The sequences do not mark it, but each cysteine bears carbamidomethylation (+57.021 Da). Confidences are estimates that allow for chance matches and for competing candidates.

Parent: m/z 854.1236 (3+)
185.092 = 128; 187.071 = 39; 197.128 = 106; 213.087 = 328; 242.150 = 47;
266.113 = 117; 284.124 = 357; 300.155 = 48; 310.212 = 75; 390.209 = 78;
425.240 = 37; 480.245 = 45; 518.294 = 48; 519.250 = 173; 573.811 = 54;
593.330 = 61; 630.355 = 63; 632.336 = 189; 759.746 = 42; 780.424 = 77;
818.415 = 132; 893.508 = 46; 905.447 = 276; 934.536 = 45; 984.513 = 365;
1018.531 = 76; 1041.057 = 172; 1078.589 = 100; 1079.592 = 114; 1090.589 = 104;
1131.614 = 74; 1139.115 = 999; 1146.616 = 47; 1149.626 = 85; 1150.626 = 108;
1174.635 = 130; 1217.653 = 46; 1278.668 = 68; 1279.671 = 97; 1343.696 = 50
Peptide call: DPAPVLPLREEPDLLSWLEASGR [firm]
Modified residues: none
Chemical formula: C115H182N30O36
Precursor mass error: +6.1 ppm
Intensity explained: 79%
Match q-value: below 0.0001
Ion assignments: 1139.115: y(20)++, 984.513: y(17)++, 284.124: b(3), 213.087: b(2), 905.447: y(8), 632.336: y(6), 519.250: y(5), 1041.057: y(18)++, 818.415: y(7), 1174.635: y(21)++, 185.092: a(2), 266.113: b(3)-H2O, 197.128: int. PV, 1090.589: y(19)++, 390.209: y(4), 1018.531: y(9), 310.212: int. PVL, 1131.614: y(10), 593.330: b(6), 1343.696: y(12), 1217.653: b(11), 480.245: b(5), 759.746: y(20)+++

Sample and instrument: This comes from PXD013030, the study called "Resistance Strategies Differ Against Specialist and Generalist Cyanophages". Experimental condition: organism: Synechococcus; treatment: cyanophage infection. Proteins were subjected to digestion with trypsin. Acquisition details: instrument Q Exactive, fragmentation HCD.